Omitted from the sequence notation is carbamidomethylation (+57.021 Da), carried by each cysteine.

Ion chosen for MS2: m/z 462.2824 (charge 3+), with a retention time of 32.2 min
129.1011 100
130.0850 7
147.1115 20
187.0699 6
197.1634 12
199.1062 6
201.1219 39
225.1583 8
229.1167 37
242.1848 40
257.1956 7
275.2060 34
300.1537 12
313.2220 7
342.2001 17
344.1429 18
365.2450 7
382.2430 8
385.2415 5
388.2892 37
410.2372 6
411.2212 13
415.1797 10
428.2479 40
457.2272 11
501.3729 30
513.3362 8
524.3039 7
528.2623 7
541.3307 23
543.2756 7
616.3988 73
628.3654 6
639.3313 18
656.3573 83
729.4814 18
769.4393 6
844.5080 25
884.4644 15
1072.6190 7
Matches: {"KLADIDIDILKK": "99%"}
Monoisotopic mass: 1383.8337 Da
Mass error: -6.0 ppm
Share of listed intensity explained: 95%
Bonds covered: 10 of 11
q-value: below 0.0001
From protein: YdhG-like domain-containing protein (Fjoh_4698, A5FAS9)
Location: 113-124
Measured neutral mass: 1383.825 Da
Order not shown by the fragments: K1-L2
Fragment matches: 129.10 = y1-H2O, 130.09 = y1-NH3, 147.11 = y1, 187.07 = int(AD), 201.12 = int(DI-CO), 225.16 = b2-NH3, 229.12 = int(DI), 242.18 = b2, 257.20 = y2-H2O, 275.21 = y2, 300.15 = int(LAD), 313.22 = b3, 342.20 = int(IDI), 344.14 = int(DID), 365.25 = y6^2, 388.29 = y3, 410.24 = b4-H2O, 411.22 = b4-NH3, 415.18 = int(ADID), 428.25 = b4, 457.23 = int(DIDI), 501.37 = y4, 513.34 = a5, 524.30 = b5-NH3, 541.33 = b5, 616.40 = y5, 628.37 = a6, 639.33 = b6-NH3, 656.36 = b6, 729.48 = y6, 769.44 = b7, 844.51 = y7, 884.46 = b8, 1072.62 = y9

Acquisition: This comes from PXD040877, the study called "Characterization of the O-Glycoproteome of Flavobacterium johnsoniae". Taxonomy: Flavobacterium johnsoniae UW101. The study characterises the O-glycoproteome of the gliding Bacteroidota bacterium Flavobacterium johnsoniae, identifying glycosylation sites and the major glycan structure. Cells were fractionated into membrane (cell envelope), soluble and culture fluid fractions. Each fraction was separated by SDS-PAGE into 12 bands and analysed. Conditions of this sample: strain: UW101; material: soluble fraction; extract: SDS-PAGE gel bands, trypsin digest. The enzyme used for digestion was trypsin. The instrument used was Orbitrap Fusion Lumos.